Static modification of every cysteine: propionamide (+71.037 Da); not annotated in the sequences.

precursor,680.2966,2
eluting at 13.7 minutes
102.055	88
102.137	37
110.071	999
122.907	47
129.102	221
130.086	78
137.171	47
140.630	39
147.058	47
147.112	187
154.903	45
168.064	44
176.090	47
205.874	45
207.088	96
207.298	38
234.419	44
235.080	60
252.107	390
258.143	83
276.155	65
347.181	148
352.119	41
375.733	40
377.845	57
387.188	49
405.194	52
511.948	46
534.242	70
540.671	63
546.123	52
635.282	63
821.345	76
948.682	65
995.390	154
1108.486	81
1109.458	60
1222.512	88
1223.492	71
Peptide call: HNLCGETEEEK
Match confidence: confident, 99%
Molecular formula: C54H86N16O23S; Mass error: +1.0 ppm; Bonds covered: 9 of 10; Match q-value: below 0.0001; Residues the ladder does not order: G5-E6
Peak labels:
102.055	88 Imm-E
102.137	37 ?
110.071	999 Imm-H
122.907	47 ?
129.102	221 y1-H2O+
130.086	78 y1-NH3+
137.171	47 ?
140.630	39 ?
147.058	47 ?
147.112	187 y1+
154.903	45 ?
168.064	44 ?
176.090	47 ?
205.874	45 ?
207.088	96 ?
207.298	38 ?
234.419	44 ?
235.080	60 b2-NH3+
252.107	390 b2+
258.143	83 y2-H2O+
276.155	65 y2+
347.181	148 b3-H2O+
352.119	41 ?
375.733	40 ?
377.845	57 ?
387.188	49 y3-H2O+
405.194	52 y3+
511.948	46 ?
534.242	70 y4+
540.671	63 ?
546.123	52 ?
635.282	63 y5+
821.345	76 y7+
948.682	65 ?
995.390	154 y8+
1108.486	81 y9+
1109.458	60 ?
1222.512	88 y10+
1223.492	71 ?

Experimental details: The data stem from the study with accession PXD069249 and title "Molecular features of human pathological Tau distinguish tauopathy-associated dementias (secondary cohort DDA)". Sample from Homo sapiens. Experimental condition: material: brain tissue, Brodmann area 39; extract: sarkosyl-insoluble fraction; clinical group: corticobasal degeneration. The protease used was trypsin. The spectra come from Q Exactive HF, and fragmentation was by HCD.